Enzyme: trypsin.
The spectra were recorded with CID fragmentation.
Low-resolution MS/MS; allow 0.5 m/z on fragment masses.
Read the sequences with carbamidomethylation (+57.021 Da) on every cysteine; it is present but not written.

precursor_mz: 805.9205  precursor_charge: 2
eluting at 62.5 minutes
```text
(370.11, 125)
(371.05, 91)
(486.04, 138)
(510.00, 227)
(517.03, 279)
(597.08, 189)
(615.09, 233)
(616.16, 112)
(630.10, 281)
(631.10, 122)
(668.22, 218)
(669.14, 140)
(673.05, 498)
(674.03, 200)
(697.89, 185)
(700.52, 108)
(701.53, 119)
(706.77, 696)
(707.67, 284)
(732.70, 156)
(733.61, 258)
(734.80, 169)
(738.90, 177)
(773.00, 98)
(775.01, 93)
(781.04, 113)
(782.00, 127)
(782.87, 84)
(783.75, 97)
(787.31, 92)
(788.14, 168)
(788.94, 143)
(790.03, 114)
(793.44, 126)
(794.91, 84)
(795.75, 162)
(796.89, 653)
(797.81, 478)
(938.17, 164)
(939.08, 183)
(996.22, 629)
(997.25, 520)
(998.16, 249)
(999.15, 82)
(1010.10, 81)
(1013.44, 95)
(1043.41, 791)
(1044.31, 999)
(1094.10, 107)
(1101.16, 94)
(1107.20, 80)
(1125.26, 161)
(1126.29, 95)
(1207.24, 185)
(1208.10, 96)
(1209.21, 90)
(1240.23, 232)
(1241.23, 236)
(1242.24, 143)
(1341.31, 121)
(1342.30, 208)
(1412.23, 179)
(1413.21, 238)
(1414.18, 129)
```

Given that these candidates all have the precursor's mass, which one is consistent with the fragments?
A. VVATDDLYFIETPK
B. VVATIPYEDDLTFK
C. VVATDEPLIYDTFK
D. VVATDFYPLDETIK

VVATDEPLIYDTFK, option C. How many b and y ions does each candidate match? 9 for A, 5 for B, 13 for C and 8 for D.

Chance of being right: 99%
Annotated peaks:
b5	486.04
y4	510.00
b6-H2O	597.08
b6	615.09
b6+i	616.16
y5	673.05
y5+i	674.03
y12(2+)	706.77
precursor-H2O(2+)	796.89
b9	938.17
y8	996.22
y9	1125.26
y9+i	1126.29
y11	1341.31